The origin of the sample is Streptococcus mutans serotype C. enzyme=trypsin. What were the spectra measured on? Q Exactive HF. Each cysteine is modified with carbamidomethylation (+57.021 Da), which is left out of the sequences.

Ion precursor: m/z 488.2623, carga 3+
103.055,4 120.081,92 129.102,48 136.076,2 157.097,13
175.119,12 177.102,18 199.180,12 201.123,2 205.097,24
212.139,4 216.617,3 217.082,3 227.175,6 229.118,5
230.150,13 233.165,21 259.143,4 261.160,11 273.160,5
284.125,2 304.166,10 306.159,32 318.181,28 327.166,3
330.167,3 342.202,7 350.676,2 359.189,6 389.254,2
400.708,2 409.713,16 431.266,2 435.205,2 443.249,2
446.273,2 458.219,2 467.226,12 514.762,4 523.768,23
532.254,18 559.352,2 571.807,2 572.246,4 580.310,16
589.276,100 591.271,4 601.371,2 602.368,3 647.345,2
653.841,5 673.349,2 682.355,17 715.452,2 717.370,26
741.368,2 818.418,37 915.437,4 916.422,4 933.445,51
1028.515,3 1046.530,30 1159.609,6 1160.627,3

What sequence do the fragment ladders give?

The precursor at m/z 488.2623, charge 3+, has a neutral mass of 1461.765 Da.

y ladder, starting at 19.018 for water plus a proton, read from the C-terminus:
y1 175.119: +156.101 = R
y2 306.159: +131.040 = M
y3 435.205: +129.046 = E
y4 532.254: +97.049 = P
y5 589.276: +57.022 = G
y6 717.370: +128.094 = K
y7 818.418: +101.048 = T
y8 933.445: +115.027 = D
y9 1046.530: +113.085 = L/I
y10 1159.609: +113.079 = L/I
Step from the final y ion to the whole peptide (MH+): 303.16 = a gap that could be F + R

Reading from the N-terminal end, the b series starts at a proton (1.007):
b(n) 157.097: +156.090 = a gap that could be R, or G + V
b(n) 304.166: +147.069 = F

What the steps support is (156.090 Da)FLLDTKGPEMR; they leave the rest open. Leu and Ile weigh the same, so both are written L.

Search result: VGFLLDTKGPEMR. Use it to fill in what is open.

156.090 Da is VG, whose residues add up to 156.090.
Total: 1461.765 Da calculated, 1461.765 Da from the precursor.

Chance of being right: 99%
Explained peaks:
120.081  imm(F)
129.102  a2
157.097  b2
175.119  y1
177.102  int. GF-28
199.180  int. LL-28
201.123  int. LD-28
205.097  int. GF
212.139  int. TK-18
217.082  int. DT
227.175  int. LL
229.118  int. LD
230.150  int. TK
233.165  int. FL-28
261.160  int. FL
284.125  int. GPE
304.166  b3
306.159  y2
318.181  int. GFL
330.167  int. LDT
342.202  int. LLD
350.676  y6-17(2+)
359.189  y6(2+)
400.708  y7-18(2+)
409.713  y7(2+)
431.266  int. GFLL
435.205  y3
443.249  int. LLDT
458.219  y8-18(2+)
467.226  y8(2+)
514.762  y9-18(2+)
523.768  y9(2+)
532.254  y4
572.246  y5-17
580.310  y10(2+)
589.276  y5
653.841  y11(2+)
673.349  y12-18(2+)
682.355  y12(2+)
717.370  y6
818.418  y7
915.437  y8-18
916.422  y8-17
933.445  y8
1028.515  y9-18
1046.530  y9
1159.609  y10